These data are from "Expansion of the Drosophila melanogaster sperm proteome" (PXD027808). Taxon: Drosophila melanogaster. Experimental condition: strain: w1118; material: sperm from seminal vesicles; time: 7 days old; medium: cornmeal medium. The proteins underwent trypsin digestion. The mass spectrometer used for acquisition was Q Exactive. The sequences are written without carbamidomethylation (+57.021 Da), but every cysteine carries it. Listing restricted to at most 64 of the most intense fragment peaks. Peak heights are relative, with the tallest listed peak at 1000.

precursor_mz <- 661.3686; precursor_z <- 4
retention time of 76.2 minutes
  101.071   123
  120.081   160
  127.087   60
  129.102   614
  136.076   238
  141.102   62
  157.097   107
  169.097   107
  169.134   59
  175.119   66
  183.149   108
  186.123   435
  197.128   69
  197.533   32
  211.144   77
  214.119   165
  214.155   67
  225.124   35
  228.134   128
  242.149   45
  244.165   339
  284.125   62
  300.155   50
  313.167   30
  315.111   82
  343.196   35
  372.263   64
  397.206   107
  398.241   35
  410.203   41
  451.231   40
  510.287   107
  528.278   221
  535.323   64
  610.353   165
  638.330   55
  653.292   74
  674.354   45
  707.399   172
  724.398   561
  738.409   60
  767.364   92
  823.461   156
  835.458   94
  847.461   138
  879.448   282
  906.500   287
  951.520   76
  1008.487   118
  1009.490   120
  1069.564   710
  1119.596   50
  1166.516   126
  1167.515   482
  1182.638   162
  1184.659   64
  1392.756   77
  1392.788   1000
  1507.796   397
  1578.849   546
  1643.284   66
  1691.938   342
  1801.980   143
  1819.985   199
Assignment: NVDKAPVVQLADPLLYAQATYKPK, 0.99
PTMs: none
Calculated monoisotopic mass: 2641.4479 Da
Precursor mass error: -1.0 ppm
Cleavages seen: 18 of 23
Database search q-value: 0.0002
From protein: Cytosol aminopeptidase (loopin-1, Q7K2S9)
Position in protein: 367-390
Measured neutral mass: 2641.445 Da
Identified fragments: 101.071 [immonium Q] | 129.102 [y1-H2O] | 136.076 [immonium Y] | 141.102 [int. AP-CO] | 169.097 [int. AP] | 169.134 [int. PV-CO] | 183.149 [int. PL-CO] | 186.123 [a2] | 197.128 [int. PV] | 211.144 [int. PL] | 214.119 [b2] | 214.155 [int. QL-CO] | 228.134 [int. VQ] | 242.149 [int. QL] | 244.165 [y2] | 284.125 [int. ADP] | 300.155 [int. LAD] | 313.167 [b6++] | 343.196 [int. VDK] | 372.263 [y3] | 397.206 [int. LADP] | 528.278 [b5] | 535.323 [y4] | 674.354 [b13++] | 707.399 [y6] | 724.398 [b7] | 823.461 [b8] | 835.458 [y7] | 906.500 [y8] | 951.520 [b9] | 1069.564 [y9] | 1182.638 [y10] | 1392.788 [y12] | 1507.796 [y13] | 1578.849 [y14] | 1691.938 [y15] | 1801.980 [y16-H2O] | 1819.985 [y16]